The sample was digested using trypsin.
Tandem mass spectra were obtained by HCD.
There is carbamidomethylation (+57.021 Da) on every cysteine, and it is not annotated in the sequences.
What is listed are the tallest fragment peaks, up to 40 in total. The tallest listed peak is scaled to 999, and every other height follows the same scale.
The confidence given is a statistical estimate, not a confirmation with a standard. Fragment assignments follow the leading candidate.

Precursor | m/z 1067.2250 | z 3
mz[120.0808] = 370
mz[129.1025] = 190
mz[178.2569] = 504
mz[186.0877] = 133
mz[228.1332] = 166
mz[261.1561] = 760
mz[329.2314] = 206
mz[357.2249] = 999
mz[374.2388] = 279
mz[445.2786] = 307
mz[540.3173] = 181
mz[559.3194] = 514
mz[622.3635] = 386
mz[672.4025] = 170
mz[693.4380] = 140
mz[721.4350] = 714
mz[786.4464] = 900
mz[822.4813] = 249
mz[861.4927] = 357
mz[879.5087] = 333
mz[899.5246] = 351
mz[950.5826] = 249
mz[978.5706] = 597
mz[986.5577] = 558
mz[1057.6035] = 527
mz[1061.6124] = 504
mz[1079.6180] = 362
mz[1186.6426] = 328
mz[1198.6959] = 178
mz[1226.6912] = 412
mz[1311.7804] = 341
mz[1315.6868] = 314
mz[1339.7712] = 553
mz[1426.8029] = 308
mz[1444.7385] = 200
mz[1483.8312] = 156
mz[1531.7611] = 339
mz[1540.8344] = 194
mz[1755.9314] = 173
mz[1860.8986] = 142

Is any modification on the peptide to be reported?
The answer is no.

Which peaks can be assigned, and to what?
261.1561: y2+
374.2388: y3+
445.2786: y4+
559.3194: y5+
672.4025: y6+
786.4464: y7+
899.5246: y8+
986.5577: y9+
1057.6035: y10+
1186.6426: y11+
1315.6868: y12+
1444.7385: y13+
1531.7611: y14+
1860.8986: y18+
357.2249: b3+
622.3635: b6+
721.4350: b7+
822.4813: b8+
879.5087: b9+
978.5706: b10+
1079.6180: b11+
540.3173: b11++
1226.6912: b12+
1339.7712: b13+
1426.8029: b14+
1483.8312: b15+
1540.8344: b16+
1755.9314: b18+
129.1025: y1-H2O+
861.4927: b9-H2O+
1061.6124: b11-H2O+
329.2314: a3+
693.4380: a7+
950.5826: a10+
1198.6959: a12+
1311.7804: a13+
186.0877: internal GQ
228.1332: internal IN
120.0808: F immonium

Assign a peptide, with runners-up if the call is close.
RTVPPAVTGVTFLSGGQSEEEASINLNAINK
Reliability: 0.99
Not ruled out: n/a

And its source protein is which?
Fructose-bisphosphate aldolase A (ALDOA, P00883, Oryctolagus cuniculus), residues 259 to 289.

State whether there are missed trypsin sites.
Missed after R1; count 1.

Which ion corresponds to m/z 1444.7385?
The ion y13+ accounts for m/z 1444.7385: the last 13 residues (EEEASINLNAINK), charge 1+.